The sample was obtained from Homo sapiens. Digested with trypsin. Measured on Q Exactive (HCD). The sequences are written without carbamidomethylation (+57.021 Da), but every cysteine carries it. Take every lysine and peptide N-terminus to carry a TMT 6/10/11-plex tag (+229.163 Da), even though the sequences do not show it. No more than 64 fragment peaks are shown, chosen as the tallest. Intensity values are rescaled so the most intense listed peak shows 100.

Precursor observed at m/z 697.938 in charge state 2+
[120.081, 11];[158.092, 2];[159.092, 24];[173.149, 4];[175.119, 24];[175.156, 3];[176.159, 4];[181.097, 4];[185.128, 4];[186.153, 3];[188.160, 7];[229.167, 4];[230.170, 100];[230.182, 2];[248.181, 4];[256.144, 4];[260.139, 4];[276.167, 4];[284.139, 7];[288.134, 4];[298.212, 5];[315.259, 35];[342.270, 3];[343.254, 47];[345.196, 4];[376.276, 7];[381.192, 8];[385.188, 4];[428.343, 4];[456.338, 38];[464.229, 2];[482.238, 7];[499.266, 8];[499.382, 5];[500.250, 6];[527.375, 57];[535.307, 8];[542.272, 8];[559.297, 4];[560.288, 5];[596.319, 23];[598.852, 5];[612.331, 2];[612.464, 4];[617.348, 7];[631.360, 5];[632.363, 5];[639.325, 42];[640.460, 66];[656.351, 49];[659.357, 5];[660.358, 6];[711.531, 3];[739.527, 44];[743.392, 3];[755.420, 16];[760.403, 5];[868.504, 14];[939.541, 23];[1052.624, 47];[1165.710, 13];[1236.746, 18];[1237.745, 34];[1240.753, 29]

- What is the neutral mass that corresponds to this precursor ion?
  Mass (neutral) 1393.861 Da, computed as (m/z − 1.00728) × 2.

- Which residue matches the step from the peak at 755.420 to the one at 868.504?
  Delta = 113.084; match: leucine or isoleucine (L/I) (residue mass 113.084).

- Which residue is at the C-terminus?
  That is arginine (R).

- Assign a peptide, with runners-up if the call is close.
  ILALVPPWTR
Estimated confidence: firm, 99%

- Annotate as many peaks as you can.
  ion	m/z
y_1	175.119
y_2	276.167
y_4	559.297
y_5	656.351
y_6	755.420
y_7	868.504
y_8	939.541
y_9	1052.624
b_1	343.254
b_2	456.338
b_3	527.375
b_4	640.460
b_5	739.527
y_1-NH3	158.092
y_4-NH3	542.272
y_5-NH3	639.325
a_1	315.259
a_2	428.343
a_3	499.382
a_4	612.464
a_5	711.531
int. LA	185.128
int. PW-CO	256.144
int. WT-CO	260.139
int. PW	284.139
int. WT	288.134
int. LAL	298.212
int. PPW	381.192
int. PWT	385.188
int. PPWT	482.238
Imm-W	159.092
whole tag	230.170